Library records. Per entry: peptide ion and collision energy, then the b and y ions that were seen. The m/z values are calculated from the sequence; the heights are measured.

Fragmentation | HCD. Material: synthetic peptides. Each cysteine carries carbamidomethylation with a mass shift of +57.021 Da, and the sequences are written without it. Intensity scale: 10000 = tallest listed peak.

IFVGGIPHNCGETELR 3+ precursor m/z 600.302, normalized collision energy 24
peak(261.160, 3201) [b2]
peak(288.203, 200) [y2]
peak(360.228, 300) [b3]
peak(606.775, 4199) [y10++]
peak(663.317, 200) [y11++]
peak(691.828, 500) [y12++]
peak(720.338, 5000) [y13++]
peak(769.873, 10000) [y14++]
peak(843.407, 1801) [y15++]
peak(864.388, 100) [y7]
peak(978.431, 200) [y8]
peak(1212.543, 600) [y10]

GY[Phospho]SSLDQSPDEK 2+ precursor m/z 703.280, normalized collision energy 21
peak(147.113, 1000) [y1]
peak(276.155, 1500) [y2]
peak(301.058, 5200) [b2]
peak(388.090, 3301) [b3]
peak(391.182, 500) [y3]
peak(475.122, 1700) [b4]
peak(488.235, 6401) [y4]
peak(553.254, 900) [y10++]
peak(575.267, 7202) [y5]
peak(588.207, 2700) [b5]
peak(674.769, 300) [y11++]
peak(818.353, 10000) [y7]
peak(831.292, 2900) [b7]
peak(918.324, 2900) [b8]
peak(931.437, 3000) [y8]
peak(1018.469, 3401) [y9]
peak(1105.501, 5298) [y10]
peak(1130.404, 1300) [b10]
peak(1259.446, 1000) [b11]

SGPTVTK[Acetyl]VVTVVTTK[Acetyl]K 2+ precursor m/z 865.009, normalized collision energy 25
peak(147.113, 600) [y1]
peak(317.218, 600) [y2]
peak(343.161, 600) [b4]
peak(418.266, 600) [y3]
peak(442.230, 2000) [b5]
peak(519.314, 2100) [y4]
peak(543.277, 700) [b6]
peak(618.382, 2100) [y5]
peak(713.383, 1200) [b7]
peak(717.451, 1300) [y6]
peak(792.982, 3301) [y14++]
peak(812.451, 2000) [b8]
peak(818.498, 3000) [y7]
peak(821.493, 700) [y15++]
peak(911.520, 1300) [b9]
peak(917.567, 4199) [y8]
peak(1012.567, 300) [b10]
peak(1016.635, 3899) [y9]
peak(1186.741, 2500) [y10]
peak(1210.704, 800) [b12]
peak(1287.788, 10000) [y11]
peak(1386.857, 1200) [y12]

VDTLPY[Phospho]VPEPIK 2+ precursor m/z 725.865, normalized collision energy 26
peak(215.103, 500) [b2]
peak(316.150, 3101) [b3]
peak(357.250, 400) [y3]
peak(429.234, 500) [b4]
peak(511.752, 6099) [y8++]
peak(568.294, 800) [y9++]
peak(583.345, 500) [y5]
peak(682.413, 100) [y6]
peak(925.443, 300) [y7]
peak(1022.496, 10000) [y8]
peak(1135.580, 300) [y9]
peak(1236.628, 200) [y10]

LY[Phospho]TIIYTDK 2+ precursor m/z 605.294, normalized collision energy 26
peak(147.113, 1400) [y1]
peak(262.140, 1600) [y2]
peak(357.121, 7998) [b2]
peak(363.187, 2300) [y3]
peak(458.169, 3701) [b3]
peak(526.251, 6499) [y4]
peak(571.253, 3799) [b4]
peak(639.335, 4600) [y5]
peak(684.337, 1400) [b5]
peak(752.419, 2100) [y6]
peak(847.400, 200) [b6]
peak(853.467, 10000) [y7]
peak(948.448, 500) [b7]
peak(1096.496, 3799) [y8]

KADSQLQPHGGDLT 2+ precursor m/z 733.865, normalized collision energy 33
peak(120.066, 300) [y1]
peak(200.139, 1300) [b2]
peak(233.150, 500) [y2]
peak(315.166, 3701) [b3]
peak(386.203, 200) [b7++]
peak(402.198, 400) [b4]
peak(462.219, 400) [y5]
peak(503.259, 1500) [b9++]
peak(530.257, 1000) [b5]
peak(531.770, 1100) [b10++]
peak(560.281, 900) [b11++]
peak(599.278, 2400) [y6]
peak(617.794, 10000) [b12++]
peak(643.341, 1700) [b6]
peak(674.336, 1700) [b13++]
peak(696.331, 8101) [y7]
peak(771.400, 3601) [b7]
peak(824.390, 400) [y8]
peak(868.452, 400) [b8]
peak(937.474, 600) [y9]
peak(1005.511, 900) [b9]
peak(1152.564, 500) [y11]
peak(1267.591, 300) [y12]
peak(1338.628, 100) [y13]

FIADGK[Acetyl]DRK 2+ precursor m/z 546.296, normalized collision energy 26
peak(147.113, 300) [y1]
peak(261.160, 3301) [b2]
peak(303.214, 900) [y2]
peak(323.188, 500) [y5++]
peak(332.197, 600) [b3]
peak(380.701, 300) [y6++]
peak(416.220, 3799) [y7++]
peak(418.241, 300) [y3]
peak(447.224, 800) [b4]
peak(472.762, 1700) [y8++]
peak(645.368, 2300) [y5]
peak(760.395, 2100) [y6]
peak(789.378, 500) [b7]
peak(831.432, 10000) [y7]
peak(944.516, 300) [y8]
peak(945.479, 200) [b8]

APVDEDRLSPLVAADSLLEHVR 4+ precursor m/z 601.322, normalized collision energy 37
peak(169.097, 3899) [b2]
peak(175.119, 3201) [y1]
peak(206.127, 900) [y3++]
peak(268.166, 500) [b3]
peak(274.187, 1600) [y2]
peak(327.190, 1400) [y5++]
peak(383.193, 300) [b4]
peak(383.732, 300) [y6++]
peak(411.246, 5400) [y3]
peak(427.248, 1400) [y7++]
peak(484.762, 500) [y8++]
peak(492.243, 900) [b9++]
peak(520.280, 900) [y9++]
peak(540.289, 8398) [y4]
peak(540.770, 600) [b10++]
peak(555.799, 800) [y10++]
peak(597.312, 2600) [b11++]
peak(605.333, 500) [y11++]
peak(646.846, 3101) [b12++]
peak(653.373, 10000) [y5]
peak(682.364, 1100) [b13++]
peak(712.375, 400) [y19+++]
peak(766.457, 2700) [y6]
peak(775.396, 500) [b15++]
peak(853.489, 4600) [y7]
peak(896.447, 400) [b8]
peak(968.516, 4700) [y8]
peak(983.479, 1400) [b9]
peak(1039.553, 3701) [y9]
peak(1068.058, 300) [y19++]
peak(1110.590, 4600) [y10]
peak(1193.616, 1300) [b11]
peak(1209.659, 1000) [y11]
peak(1292.684, 600) [b12]
peak(1322.743, 300) [y12]
peak(1363.722, 300) [b13]

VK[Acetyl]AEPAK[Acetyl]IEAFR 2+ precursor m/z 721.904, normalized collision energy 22
peak(175.119, 300) [y1]
peak(270.181, 7002) [b2]
peak(322.187, 300) [y2]
peak(341.218, 3301) [b3]
peak(393.224, 500) [y3]
peak(470.261, 5498) [b4]
peak(487.277, 400) [y8++]
peak(522.267, 1000) [y4]
peak(551.798, 200) [y9++]
peak(587.317, 200) [y10++]
peak(635.351, 900) [y5]
peak(638.351, 200) [b6]
peak(672.370, 2200) [y11++]
peak(805.457, 400) [y6]
peak(808.456, 700) [b7]
peak(876.494, 300) [y7]
peak(921.540, 600) [b8]
peak(973.547, 10000) [y8]
peak(1050.583, 300) [b9]
peak(1102.589, 3401) [y9]
peak(1121.620, 200) [b10]
peak(1173.626, 9502) [y10]
peak(1268.688, 200) [b11]

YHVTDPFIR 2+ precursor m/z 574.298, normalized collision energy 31
peak(175.119, 600) [y1]
peak(301.130, 8701) [b2]
peak(400.198, 2300) [b3]
peak(492.767, 3201) [y8++]
peak(501.246, 200) [b4]
peak(532.324, 10000) [y4]
peak(616.273, 900) [b5]
peak(647.351, 400) [y5]
peak(748.399, 3601) [y6]
peak(847.467, 7002) [y7]
peak(984.526, 100) [y8]